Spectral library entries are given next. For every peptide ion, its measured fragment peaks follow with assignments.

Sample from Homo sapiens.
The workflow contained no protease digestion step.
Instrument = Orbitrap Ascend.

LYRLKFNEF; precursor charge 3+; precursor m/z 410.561
116.071 4
120.081 100 imm. F
136.076 13 imm. Y
166.086 27 y1
217.134 7 b3^2
231.113 4
249.160 5 a2
263.139 24
269.175 8
277.119 5 y2-H2O
320.172 4 int(YR)
393.255 4
394.872 4
433.256 12 b3
459.764 6 b7-NH3^2
501.756 10
546.341 7 b4
549.783 13
550.285 61 y8-NH3^2
561.352 5 int(YRLK)
563.365 7
674.435 6 b5
803.486 17 b6-H2O
805.436 7
821.325 4
890.524 5
923.511 6
934.477 9
935.551 5 b7
951.507 11
967.475 4
1019.567 4
1035.540 14
1036.595 4 a8
1047.565 8 b8-NH3
1052.552 13
1064.593 4 b8
1081.540 5
1116.585 15 y8
1165.636 3
ID confidence: 99%

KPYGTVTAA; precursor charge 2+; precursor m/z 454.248
110.071 27
120.081 11
129.102 40
136.076 26 imm. Y
145.097 23 int(TA-CO)
161.092 43 y2
173.092 14 int(TA)
187.108 24
221.092 12 int(YG)
226.119 10
226.155 11 b2
235.119 14
239.149 9
244.130 11 y3-H2O
365.200 16 b7-H2O^2
372.628 10
393.155 8
394.181 9
411.161 28
419.197 9
429.225 47
436.194 17
500.251 11
526.280 13
547.290 30 b5
565.274 8
596.352 12
601.301 18
609.348 10
619.317 9
646.358 51 b6
678.322 15
694.398 9
701.272 18
710.394 8
722.398 12
729.393 100 b7-H2O
747.404 100 b7
818.439 58 b8
888.471 18
ID confidence: 99%

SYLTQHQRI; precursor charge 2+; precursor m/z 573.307
110.071 3 imm. H
120.081 2
129.102 5
136.076 17 imm. Y
165.055 7
169.134 2
182.081 11
186.124 2
223.108 33 a2
225.098 4
236.067 2
251.102 9 b2
253.093 19
269.113 8
288.203 3 y2
328.224 3
364.187 3 b3
382.711 2 y6-H2O^2
410.209 4
416.263 5 y3
458.736 2
553.320 10 y4
555.795 2
564.305 4 p-H2O^2
564.800 8 p-NH3^2
661.773 3
681.379 9 y5
682.355 2
726.292 7
760.804 4
769.815 2
782.428 37 y6
819.413 9
895.511 34 y7
917.449 2
1014.520 8 b8
1032.520 20
1046.496 3
1070.454 3
1145.599 100
ID confidence: 99%

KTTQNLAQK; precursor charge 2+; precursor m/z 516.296
129.102 17 y1-H2O
130.086 3 y1-NH3
139.851 1
145.006 1
147.113 4 y1
200.929 1
212.140 2 b2-H2O
227.742 1
230.150 2 b2
240.135 2
257.161 3 y2-H2O
258.146 3 y2-NH3
275.173 2 y2
336.936 1
340.551 1
346.208 2 y3
451.729 2
475.266 2
498.784 2
507.290 6 p-H2O^2
573.340 2 y5
610.807 2
686.386 3 b6
701.401 2 y6
757.422 5 b7
802.441 18 y7
837.030 2
868.455 2 b8-NH3
885.482 9 b8
903.490 31 y8
913.476 2
966.298 2
966.554 9
1014.556 16
1031.584 100 p
ID confidence: 99%

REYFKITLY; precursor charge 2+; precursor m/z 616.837
110.071 6
136.076 49 imm. Y
182.081 4 y1
187.144 15
215.139 6
235.144 52
237.135 5
244.093 5
263.140 12
269.107 8
295.165 6 y2
400.201 34
499.271 10
596.282 13 b4
612.355 6
613.308 14
707.348 12 b5-NH3
724.379 24 b5
726.396 7
809.467 10 a6
819.449 19 b6-H2O
837.464 27 b6
838.378 7
855.440 9
910.515 11 a7
920.498 17 b7-H2O
922.549 5
938.514 20 b7
952.464 6
969.483 56
988.561 4
1005.589 9
1023.599 30 a8
1033.583 16 b8-H2O
1051.596 11 b8
1069.602 4
1115.519 6
1132.550 14
1214.652 7
1232.669 100 p
ID confidence: 99%